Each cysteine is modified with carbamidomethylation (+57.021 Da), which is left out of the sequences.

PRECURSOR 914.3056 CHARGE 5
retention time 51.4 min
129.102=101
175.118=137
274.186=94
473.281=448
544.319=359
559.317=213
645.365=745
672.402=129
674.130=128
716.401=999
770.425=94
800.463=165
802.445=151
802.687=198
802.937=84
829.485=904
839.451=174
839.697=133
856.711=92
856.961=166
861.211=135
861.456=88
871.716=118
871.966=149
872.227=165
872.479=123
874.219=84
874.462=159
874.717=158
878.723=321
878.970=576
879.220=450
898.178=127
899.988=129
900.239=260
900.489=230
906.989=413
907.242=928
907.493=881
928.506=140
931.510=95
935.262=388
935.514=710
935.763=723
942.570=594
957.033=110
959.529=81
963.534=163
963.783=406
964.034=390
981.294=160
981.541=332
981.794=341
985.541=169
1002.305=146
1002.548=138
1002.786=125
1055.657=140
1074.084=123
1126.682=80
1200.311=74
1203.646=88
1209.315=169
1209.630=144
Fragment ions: 175.118 y1+, 473.281 y4+, 544.319 y5+, 645.365 y6+, 716.401 y7+, 829.485 y8+, 942.570 y9+, 1055.657 y10+, 1126.682 y11+, 898.178 b22+++
Candidate peptides:
1) KFPHLEFRSIRGNLNTRLRKLDEQQEFSAIILATAGLQR via the M+1 peak	0.80
Neutral mass: 4566.492 Da (M+1 peak)

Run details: Biological source: Homo sapiens. The digestion used trypsin. The spectra were recorded with HCD fragmentation.